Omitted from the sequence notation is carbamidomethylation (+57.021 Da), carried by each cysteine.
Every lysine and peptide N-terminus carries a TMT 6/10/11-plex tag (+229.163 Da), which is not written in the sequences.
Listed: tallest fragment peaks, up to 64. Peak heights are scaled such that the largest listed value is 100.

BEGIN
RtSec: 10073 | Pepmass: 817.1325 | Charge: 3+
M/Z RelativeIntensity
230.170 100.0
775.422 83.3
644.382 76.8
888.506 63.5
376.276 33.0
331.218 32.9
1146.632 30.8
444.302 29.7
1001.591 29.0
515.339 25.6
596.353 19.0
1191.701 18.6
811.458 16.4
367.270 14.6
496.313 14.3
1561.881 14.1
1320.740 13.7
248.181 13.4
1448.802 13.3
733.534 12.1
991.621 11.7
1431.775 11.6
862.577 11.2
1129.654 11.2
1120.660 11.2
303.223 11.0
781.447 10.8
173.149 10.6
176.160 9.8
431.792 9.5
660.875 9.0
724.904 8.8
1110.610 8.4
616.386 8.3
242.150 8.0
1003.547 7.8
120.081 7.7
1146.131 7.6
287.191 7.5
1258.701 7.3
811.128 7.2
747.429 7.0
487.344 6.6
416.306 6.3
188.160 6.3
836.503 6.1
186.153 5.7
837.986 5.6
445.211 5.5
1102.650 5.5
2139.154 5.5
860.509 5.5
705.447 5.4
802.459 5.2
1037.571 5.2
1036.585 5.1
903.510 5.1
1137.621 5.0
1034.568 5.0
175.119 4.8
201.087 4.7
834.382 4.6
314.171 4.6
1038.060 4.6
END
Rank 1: TLAEMLLQEAEEEKK
Probability correct: 99%
Modified residues: only the fixed ones
Theoretical neutral mass: 2448.3754 Da
Bond coverage: 14 of 14
From protein: Olfactomedin-like protein 1 (OLFML1, Q6UWY5)
Position in protein: 118-132
Organism: Homo sapiens
Residues the ladder does not order: none
Assignments: 201.09 is int. AE | 230.17 is tag ion | 242.15 is int. LQ | 303.22 is a1 | 314.17 is int. LAE | 331.22 is b1 | 367.27 is y2^2 | 376.28 is y1 | 416.31 is a2 | 431.79 is y3^2 | 444.30 is b2 | 445.21 is int. LAEM | 487.34 is a3 | 496.31 is y4^2 | 515.34 is b3 | 596.35 is y6^2 | 616.39 is a4 | 644.38 is b4 | 660.88 is y7^2 | 724.90 is y8^2 | 733.53 is y2 | 747.43 is a5 | 775.42 is b5 | 781.45 is y9^2 | 811.13 is parent-H2O^3 | 811.46 is parent-NH3^3 | 837.99 is y10^2 | 860.51 is a6 | 862.58 is y3 | 888.51 is b6 | 903.51 is y11^2 | 991.62 is y4 | 1001.59 is b7 | 1003.55 is y13^2 | 1037.57 is b14^2 | 1102.65 is y5-H2O | 1120.66 is y5 | 1129.65 is b8 | 1191.70 is y6 | 1258.70 is b9 | 1320.74 is y7 | 1431.78 is y8-NH3 | 1448.80 is y8 | 1561.88 is y9

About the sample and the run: Organism(s): Homo sapiens. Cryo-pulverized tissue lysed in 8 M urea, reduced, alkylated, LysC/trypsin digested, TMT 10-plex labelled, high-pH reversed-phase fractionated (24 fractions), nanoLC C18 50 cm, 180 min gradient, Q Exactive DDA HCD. The sample: material: lung tissue; clinical group: never-smoker lung adenocarcinoma without EGFR or ALK alteration; extract: tryptic peptides, high-pH reversed-phase fraction, global proteome; fraction: 20. Protein cleavage by trypsin. Fragment spectra were generated by HCD and measured on Q Exactive.